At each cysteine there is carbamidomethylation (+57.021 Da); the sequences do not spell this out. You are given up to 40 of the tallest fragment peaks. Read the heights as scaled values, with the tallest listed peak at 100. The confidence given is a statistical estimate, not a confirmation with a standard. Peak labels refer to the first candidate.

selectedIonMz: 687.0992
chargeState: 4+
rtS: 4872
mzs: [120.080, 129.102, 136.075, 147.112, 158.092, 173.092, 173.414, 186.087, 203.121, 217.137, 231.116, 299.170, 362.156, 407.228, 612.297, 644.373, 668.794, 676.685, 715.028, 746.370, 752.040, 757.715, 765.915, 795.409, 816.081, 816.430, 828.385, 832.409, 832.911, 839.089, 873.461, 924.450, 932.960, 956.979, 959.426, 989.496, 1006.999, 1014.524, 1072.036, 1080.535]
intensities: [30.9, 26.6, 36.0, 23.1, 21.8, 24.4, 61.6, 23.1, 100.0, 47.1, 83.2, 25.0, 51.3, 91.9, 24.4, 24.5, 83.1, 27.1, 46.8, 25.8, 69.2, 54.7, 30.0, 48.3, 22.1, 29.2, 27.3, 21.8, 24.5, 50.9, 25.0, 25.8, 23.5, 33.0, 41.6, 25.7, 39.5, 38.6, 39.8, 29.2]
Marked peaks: 147.112 y1 +K; 407.228 y3 +PY; 644.373 y11++; 765.915 y14++ +GAD; 873.461 y16++ +NT; 1014.524 y19++ +GPQ; 676.685 y19+++; 1072.036 y20++ +D; 715.028 y20+++; 757.715 y21+++ +Q; 795.409 y22+++ +I; 839.089 y23+++ +M; 231.116 b2 +MV; 362.156 b3 +M; 129.102 y1-H2O; 203.121 a2; 136.075 immonium Y
Sequence: MVMIQDGPQNTGADKPLRITGDPYK
How sure: 0.90
Modifications: none
Formula: C118H193N33O38S2
Monoisotopic mass: 2744.3626 Da
Precursor error: +1.9 ppm
Intensity explained: 51%
Backbone bonds with an ion: 10 of 24
Protein: Far upstream element-binding protein 1 (FUBP1, Q96AE4)
Taxon: Homo sapiens
Neutral mass: 2744.368 Da
Stretches of unproven order: M1-V2, G7-Q9, N10-T11, G12-D14, K15-D22, P23-Y24

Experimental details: The sample was obtained from Homo sapiens. Protein digestion was performed with trypsin. Acquisition details: instrument Orbitrap Fusion, fragmentation HCD.